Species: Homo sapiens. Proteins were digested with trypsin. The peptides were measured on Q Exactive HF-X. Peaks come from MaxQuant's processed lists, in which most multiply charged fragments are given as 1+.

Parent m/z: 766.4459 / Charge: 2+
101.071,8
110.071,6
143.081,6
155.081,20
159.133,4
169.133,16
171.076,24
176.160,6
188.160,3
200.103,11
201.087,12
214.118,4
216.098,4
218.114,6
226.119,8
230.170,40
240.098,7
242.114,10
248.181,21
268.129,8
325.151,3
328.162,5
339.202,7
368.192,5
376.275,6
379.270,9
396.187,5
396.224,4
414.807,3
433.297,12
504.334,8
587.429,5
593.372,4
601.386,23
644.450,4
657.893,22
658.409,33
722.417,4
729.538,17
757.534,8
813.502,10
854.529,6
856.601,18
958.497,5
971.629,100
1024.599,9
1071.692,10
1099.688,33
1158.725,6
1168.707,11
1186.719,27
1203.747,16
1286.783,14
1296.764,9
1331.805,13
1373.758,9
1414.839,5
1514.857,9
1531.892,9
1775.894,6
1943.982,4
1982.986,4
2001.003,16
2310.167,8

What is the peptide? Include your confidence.
[TMT6plex]-K[TMT6plex]GIVDQSQQA
Est. probability: 0.99

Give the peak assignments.
101.071 immonium Q
200.103 y2-18
201.087 y2-17
218.114 y2
230.170 intact tag
328.162 y3-18
587.429 b1
644.450 b2
657.893 b8^2+
729.538 a3
757.534 b3
856.601 b4
971.629 b5
1071.692 a6
1099.688 b6
1158.725 a7
1168.707 b7-18
1186.719 b7
1296.764 b8-18
1531.892 p